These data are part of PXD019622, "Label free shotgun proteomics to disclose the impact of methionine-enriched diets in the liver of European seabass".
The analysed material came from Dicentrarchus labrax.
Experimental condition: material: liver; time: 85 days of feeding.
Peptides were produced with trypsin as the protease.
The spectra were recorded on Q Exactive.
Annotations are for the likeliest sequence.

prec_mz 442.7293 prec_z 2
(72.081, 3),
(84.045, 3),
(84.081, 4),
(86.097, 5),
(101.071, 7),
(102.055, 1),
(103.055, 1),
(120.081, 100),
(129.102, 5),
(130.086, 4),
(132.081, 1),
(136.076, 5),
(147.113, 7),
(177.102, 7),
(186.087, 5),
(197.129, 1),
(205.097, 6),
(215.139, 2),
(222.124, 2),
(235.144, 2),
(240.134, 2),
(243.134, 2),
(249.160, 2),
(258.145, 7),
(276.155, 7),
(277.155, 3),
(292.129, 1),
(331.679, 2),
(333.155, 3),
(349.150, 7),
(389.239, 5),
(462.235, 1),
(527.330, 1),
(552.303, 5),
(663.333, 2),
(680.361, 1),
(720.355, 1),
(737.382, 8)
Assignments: imm F 120.081 | y6 737.382 | imm Q 101.071 | y2-H2O 258.145 | y1 147.113 | internal GQY 349.150 | a2 177.102 | y2 276.155 | b2 205.097 | y4 552.303 | y1-H2O 129.102 | internal GQ 186.087 | y3 389.239 | imm Y 136.076 | imm L/I 86.097 | y1-NH3 130.086 | imm K-NH3 84.081 | b3 333.155 | imm E-H2O 84.045 | internal YL 277.155 | internal YL-CO 249.160 | y5-NH3 663.333 | internal LE-CO 215.139 | internal LE 243.134 | y5-H2O^2+ 331.679 | internal GQYL 462.235 | y5 680.361 | internal QY 292.129 | imm E 102.055 | y6-NH3 720.355
Proposed sequence: FGQYLEK
Confidence in the match: 0.99
Modifications: none | Formula: C42H61N9O12 | Monoisotopic mass: 883.4440 Da | Error: +0.1 ppm | Matched intensity: 94% | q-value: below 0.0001 | Protein match: Alpha-1,4 glucan phosphorylase (pygl, A0A8C4IMS3) | Measured neutral mass: 883.444 Da | Residues the ladder does not order: none